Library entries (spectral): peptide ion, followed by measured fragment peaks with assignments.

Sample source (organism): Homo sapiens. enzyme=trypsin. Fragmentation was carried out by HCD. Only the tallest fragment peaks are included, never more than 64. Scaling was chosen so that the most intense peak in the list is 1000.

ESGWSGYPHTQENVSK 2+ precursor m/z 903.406
    129.103 | 103 y1-H2O
    130.066 | 44
    130.087 | 53 y1-NH3
    136.076 | 45 immonium Y
    147.114 | 112 y1
    159.092 | 297 immonium W
    181.062 | 31
    187.088 | 33
    199.072 | 32 b2-H2O
    210.089 | 40
    216.115 | 40 internal-GW-CO
    216.135 | 63 y2-H2O
    234.146 | 323 y2
    235.120 | 47 internal-PH
    244.109 | 66 internal-GW
    256.094 | 48 b3-H2O
    274.105 | 89 b3
    331.142 | 59 internal-SGW
    333.215 | 60 y3
    382.137 | 33
    400.145 | 30
    414.179 | 204
    432.190 | 127 a4
    442.174 | 166 b4-H2O
    444.284 | 32
    447.258 | 86 y4
    460.185 | 51 b4
    511.259 | 36 y9-H2O^2
    520.264 | 119 y9^2
    529.206 | 51 b5-H2O
    547.217 | 46 b5
    568.217 | 61
    576.246 | 36 a6
    576.303 | 68 y5
    578.227 | 45
    586.229 | 64 b6-H2O
    593.272 | 45 internal-PHTQE
    604.238 | 48 b6
    630.307 | 38 y11^2
    665.261 | 32
    673.824 | 93 y12^2
    704.360 | 86 y6
    707.314 | 68 internal-PHTQEN
    739.307 | 79 a7
    749.291 | 68 b7-H2O
    766.864 | 42 y13^2
    767.303 | 73 b7
    795.375 | 63 y14^2
    805.409 | 157 y7
    806.384 | 131
    838.889 | 42 y15^2
    885.399 | 50
    893.413 | 42
    894.407 | 247 parent-H2O^2
    942.468 | 110 y8
    1001.415 | 40 b9
    1021.511 | 89 y9-H2O
    1039.521 | 1000 y9
    1113.501 | 43
    1202.587 | 70 y10
    1259.609 | 154 y11
    1346.641 | 221 y12
    1473.611 | 41 b13
    1572.679 | 43 b14
Certainty: 99%

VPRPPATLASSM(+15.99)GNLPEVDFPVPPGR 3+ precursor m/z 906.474
    120.081 | 43 immonium F
    141.102 | 31 internal-PA-CO
    169.098 | 50 internal-PA
    169.134 | 48 a2
    175.119 | 67 y1
    197.128 | 31 b2
    199.108 | 77 internal-PE-CO
    205.064 | 33 internal-M(+15.99)G
    227.103 | 199 internal-PE
    228.133 | 30 internal-NL
    254.161 | 77 internal-PR
    269.161 | 34
    270.144 | 44 internal-PAT
    288.202 | 44
    300.138 | 35
    319.108 | 45 internal-M(+15.99)GN
    326.171 | 90 internal-PEV
    329.193 | 101 y3
    353.229 | 89 b3
    366.213 | 62
    408.235 | 51 y4-H2O
    409.219 | 137 y4-NH3
    426.246 | 1000 y4
    441.198 | 178 internal-PEVD
    452.277 | 34 b9^2
    525.316 | 40 y5
    560.270 | 53
    588.264 | 81 internal-PEVDF
    605.320 | 45 y11^2
    618.375 | 39 b6
    620.352 | 30 internal-PRPPAT
    622.368 | 496 y6
    648.825 | 58
    666.358 | 52
    675.846 | 38
    685.317 | 34 internal-PEVDFP
    698.356 | 79 b14^2
    705.358 | 44
    719.420 | 58 b7
    722.898 | 57
    723.399 | 61
    733.437 | 31
    754.896 | 93 b15^2
    769.435 | 540 y7
    784.390 | 33
    804.492 | 78
    832.505 | 98 b8
    875.547 | 53 a9
    884.463 | 174 y8
    903.542 | 222 b9
    962.574 | 38 a10
    972.576 | 38
    983.531 | 114 y9
    990.575 | 94 b10
    1077.606 | 47 b11
    1112.575 | 59 y10
    1209.627 | 739 y11
    1322.706 | 40 y12
    1331.708 | 33 b14-CH4SO
    1395.711 | 40 b14
    1416.792 | 65
    1444.792 | 46 b15-CH4SO
    1480.795 | 70 a15
    1508.782 | 72 b15
Certainty: 99%

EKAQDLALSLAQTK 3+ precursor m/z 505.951
    101.072 | 105 immonium Q
    102.056 | 311 a1
    102.092 | 83
    110.072 | 173
    114.055 | 146
    120.081 | 347
    129.102 | 581 y1-H2O
    130.086 | 220 y1-NH3
    136.076 | 860
    147.113 | 267 y1
    157.134 | 161
    159.091 | 69
    173.129 | 263
    175.120 | 319
    182.081 | 217
    183.114 | 83
    183.149 | 123
    185.129 | 75
    187.108 | 98
    200.103 | 131
    201.123 | 387
    209.091 | 86
    211.144 | 106
    213.087 | 73
    217.082 | 70
    229.119 | 157
    230.151 | 68 a2
    240.134 | 114 b2-H2O
    243.097 | 83
    247.108 | 97
    248.161 | 237 y2
    249.160 | 135
    258.145 | 73 b2
    276.166 | 88
    279.134 | 1000
    286.104 | 137
    304.114 | 98
    311.171 | 103 b3-H2O
    315.130 | 80 internal-AQD
    329.183 | 86 b3
    357.179 | 84 internal-QDL
    358.211 | 108 y3-H2O
    359.193 | 110 y3-NH3
    376.219 | 86 y3
    377.215 | 225
    385.172 | 240
    400.227 | 111
    403.182 | 146
    439.230 | 92 b4-H2O
    447.256 | 411 y4
    484.241 | 135
    490.301 | 331
    502.249 | 122
    554.257 | 134 b5-H2O
    560.341 | 181 y5
    561.337 | 68
    572.267 | 129 b5
    605.325 | 395
    647.372 | 522 y6
    667.344 | 78 b6-H2O
    738.379 | 78 b7-H2O
    756.386 | 98 b7
    760.457 | 159 y7
    768.389 | 300
Certainty: 99%

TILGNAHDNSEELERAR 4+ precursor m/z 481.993
    101.072 | 201
    102.056 | 63 immonium E
    110.072 | 426 immonium H
    115.087 | 18
    116.071 | 32
    120.081 | 312
    127.051 | 30
    129.067 | 31
    129.103 | 323
    130.086 | 42
    136.076 | 71
    142.123 | 95
    143.118 | 101 internal-LG-CO
    147.113 | 52
    158.092 | 57 y1-NH3
    169.134 | 51
    171.113 | 47 internal-LG
    172.072 | 77 internal-GN
    173.128 | 28
    175.119 | 208 y1
    181.110 | 25 internal-AH-CO
    187.144 | 1000 a2
    191.118 | 95
    197.129 | 40 b2-H2O
    201.633 | 43 y3^2
    209.103 | 37 internal-AH
    215.139 | 124 b2
    246.156 | 53 y2
    253.094 | 50 internal-HD
    285.157 | 68 internal-LGN
    322.697 | 47 y5^2
    335.145 | 39
    385.231 | 18 y3-NH3
    387.218 | 63 y6^2
    452.550 | 129 y11^3
    464.548 | 34
    465.256 | 28
    476.228 | 52 y12^3
    495.255 | 49 y8^2
    502.895 | 32
    517.898 | 18
    521.569 | 36
    527.575 | 52
    533.249 | 50 y14^3
    533.586 | 66 y14^3 isotope
    543.274 | 19 y9-H2O^2
    543.765 | 36 y9-NH3^2
    552.278 | 197 y9^2
    559.283 | 52
    565.268 | 29
    570.944 | 77 y15^3
    601.275 | 17 y10-NH3^2
    609.789 | 321 y10^2
    614.781 | 17
    617.323 | 17
    627.357 | 50 y5-NH3
    669.807 | 50 y11-NH3^2
    678.321 | 182 y11^2
    713.831 | 73 y12^2
    727.372 | 197
    756.398 | 44 y6-NH3
    786.369 | 57
    799.369 | 68 y14^2
    885.443 | 32 y7-NH3
Certainty: 99%